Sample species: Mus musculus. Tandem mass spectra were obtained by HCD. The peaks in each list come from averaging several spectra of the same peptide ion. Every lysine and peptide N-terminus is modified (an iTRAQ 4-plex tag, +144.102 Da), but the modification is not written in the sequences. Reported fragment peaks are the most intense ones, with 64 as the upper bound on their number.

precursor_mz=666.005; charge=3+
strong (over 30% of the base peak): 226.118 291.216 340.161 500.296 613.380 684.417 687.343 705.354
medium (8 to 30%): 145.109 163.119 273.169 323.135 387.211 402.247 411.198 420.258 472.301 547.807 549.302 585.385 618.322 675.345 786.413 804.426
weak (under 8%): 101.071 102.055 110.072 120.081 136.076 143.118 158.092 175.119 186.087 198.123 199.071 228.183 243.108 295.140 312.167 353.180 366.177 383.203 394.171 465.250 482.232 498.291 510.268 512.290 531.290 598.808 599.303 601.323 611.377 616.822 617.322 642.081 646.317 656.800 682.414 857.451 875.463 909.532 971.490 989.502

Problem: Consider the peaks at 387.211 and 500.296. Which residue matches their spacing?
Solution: Spacing 113.085 -> leucine or isoleucine (L/I), residue mass 113.084.

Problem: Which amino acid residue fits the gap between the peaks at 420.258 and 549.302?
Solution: The gap amounts to 129.044; the matching residue is glutamate (E) at residue mass 129.043.

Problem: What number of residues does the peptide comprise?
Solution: Length: 15 residues.

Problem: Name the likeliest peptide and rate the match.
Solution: {"QNLLAPQNAVSS(ph)EEK": "95%"}

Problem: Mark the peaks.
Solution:
101.07 → imm. Q
102.06 → imm. E
145.11 → intact tag
158.09 → NA-CO internal
186.09 → NA internal
198.12 → PQ-CO internal
226.12 → PQ internal
243.11 → QN internal
273.17 → b1
291.22 → y1
340.16 → PQN internal
353.18 → y5-H3PO4++
387.21 → b2
402.25 → y2-H2O
411.20 → APQN internal
420.26 → y2
472.30 → a3
500.30 → b3
510.27 → PQNAV internal
531.29 → y3-H2O
549.30 → y3
585.39 → a4
613.38 → b4
618.32 → y4-H3PO4
656.80 → y10++
684.42 → b5
705.35 → y5-H3PO4
804.43 → y6-H3PO4
875.46 → y7-H3PO4
909.53 → b7
989.50 → y8-H3PO4

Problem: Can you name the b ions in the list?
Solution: b1, b2, b3, b4, b5 and b7.